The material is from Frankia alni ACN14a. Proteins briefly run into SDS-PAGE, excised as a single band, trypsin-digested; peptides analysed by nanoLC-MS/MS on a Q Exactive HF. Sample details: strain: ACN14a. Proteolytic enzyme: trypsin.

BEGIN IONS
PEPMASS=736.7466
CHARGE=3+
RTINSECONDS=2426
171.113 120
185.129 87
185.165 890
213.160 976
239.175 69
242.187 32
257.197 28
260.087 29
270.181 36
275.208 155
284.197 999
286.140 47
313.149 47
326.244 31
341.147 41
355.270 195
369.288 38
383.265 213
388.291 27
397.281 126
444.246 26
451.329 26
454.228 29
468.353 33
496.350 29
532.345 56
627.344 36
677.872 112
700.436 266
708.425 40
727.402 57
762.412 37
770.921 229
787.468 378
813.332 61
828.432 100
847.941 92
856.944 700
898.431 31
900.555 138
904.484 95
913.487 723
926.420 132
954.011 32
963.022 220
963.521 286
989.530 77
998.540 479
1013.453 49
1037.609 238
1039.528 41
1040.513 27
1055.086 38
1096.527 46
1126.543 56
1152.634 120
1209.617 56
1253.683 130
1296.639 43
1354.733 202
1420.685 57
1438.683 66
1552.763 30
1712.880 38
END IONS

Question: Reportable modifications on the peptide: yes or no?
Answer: No reportable modification.

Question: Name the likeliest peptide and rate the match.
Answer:
1. VLAVLGDSVTTDHISPAGSIKK - 99%

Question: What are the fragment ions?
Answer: b3+ = 284.197, b2+ = 213.160, a2+ = 185.165, y18++ = 913.487, y17++ = 856.944, y20++ = 998.540, y8+ = 787.468, y19++ 13C = 963.521, y7+ = 700.436, y10+ = 1037.609, y15++ = 770.921, y19++ = 963.022, b4+ = 383.265, y13+ = 1354.733, a4+ = 355.270, y2+ = 275.208, y9+ = 900.555, y12+ = 1253.683, internal LAVL = 397.281, y11+ = 1152.634, internal AV = 171.113, y13++ = 677.872, y16++ = 828.432, y18-H2O++ = 904.484, y17-H2O++ = 847.941, internal LA = 185.129, y20-H2O++ = 989.530, y14++ = 727.402, y5+ = 532.345, internal LGD = 286.140, internal SPAG = 313.149, y17+ = 1712.880, y21++ = 1055.086, y15-NH3++ = 762.412, internal VLG = 270.181, y12++ = 627.344, a5+ = 468.353, internal IK = 242.187, y19-H2O++ = 954.011, b5+ = 496.350, internal GDS = 260.087, y2-H2O+ = 257.197, y3+ = 388.291

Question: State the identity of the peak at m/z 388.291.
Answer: The m/z 388.291 peak is y3+, meaning the last 3 residues (IKK), charge 1+.

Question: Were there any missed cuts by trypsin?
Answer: The chain stayed uncut after K21, which makes 1.

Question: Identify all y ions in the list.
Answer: y2, y3, y5, y7, y8, y9, y10, y11, y12, y13, y14, y15, y16, y17, y18, y19, y20 and y21.